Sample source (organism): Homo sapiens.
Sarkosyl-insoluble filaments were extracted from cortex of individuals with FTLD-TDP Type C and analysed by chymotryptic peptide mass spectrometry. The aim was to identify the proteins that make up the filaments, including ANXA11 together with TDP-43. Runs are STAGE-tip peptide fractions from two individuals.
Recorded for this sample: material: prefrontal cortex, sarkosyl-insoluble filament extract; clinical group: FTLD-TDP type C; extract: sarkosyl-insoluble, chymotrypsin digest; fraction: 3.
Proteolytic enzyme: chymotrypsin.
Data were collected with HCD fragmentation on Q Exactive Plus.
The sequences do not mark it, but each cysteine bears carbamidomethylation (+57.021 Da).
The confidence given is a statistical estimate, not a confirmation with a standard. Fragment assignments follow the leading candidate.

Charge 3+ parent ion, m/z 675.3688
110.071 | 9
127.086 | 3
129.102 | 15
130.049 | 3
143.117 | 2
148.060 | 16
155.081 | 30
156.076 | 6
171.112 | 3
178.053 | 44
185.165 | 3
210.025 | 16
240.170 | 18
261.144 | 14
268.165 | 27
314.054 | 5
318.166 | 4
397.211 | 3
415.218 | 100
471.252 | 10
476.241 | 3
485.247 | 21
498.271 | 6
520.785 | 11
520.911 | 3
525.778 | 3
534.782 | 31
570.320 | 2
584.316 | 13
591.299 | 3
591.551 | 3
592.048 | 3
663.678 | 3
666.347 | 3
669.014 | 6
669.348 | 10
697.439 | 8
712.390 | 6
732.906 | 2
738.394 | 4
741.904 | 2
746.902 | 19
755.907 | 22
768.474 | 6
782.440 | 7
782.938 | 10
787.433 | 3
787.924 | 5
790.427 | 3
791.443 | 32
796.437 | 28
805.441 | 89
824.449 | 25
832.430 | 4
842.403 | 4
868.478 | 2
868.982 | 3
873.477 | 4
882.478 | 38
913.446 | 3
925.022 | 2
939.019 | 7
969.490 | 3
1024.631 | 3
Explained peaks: 415.218 y4, 805.441 b18++, 882.478 b20++, 155.081 internal PG, 796.437 b18-H2O++, 268.165 internal PGI, 755.907 b17++, 746.902 b17-H2O++, 148.060 y1, 261.144 y2, 697.439 b6, 939.019 b21++, 768.474 b7, 712.390 b16++, 873.477 b20-H2O++, 318.166 y3, 1024.631 b9, 397.211 y4-H2O, 127.086 internal PG-CO, 130.049 y1-H2O, 171.112 internal GI, 143.117 internal GI-CO
Best candidate: KRGEIIAKQGGGGGGGSVPGIE, probability 0.90
Mods: none | Chemical formula: C85H146N28O29 | Calculated mass: 2023.0811 Da | Precursor error: +1.7 ppm | Matched intensity: 54% | Backbone bonds with an ion: 9 of 21 | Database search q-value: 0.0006 | Source protein: Heterogeneous nuclear ribonucleoprotein M (HNRNPM, P52272) | Location: 381-402 | Precursor neutral mass: 2023.085 Da | Residues whose order the peaks leave open: K1-I6, K8-Q9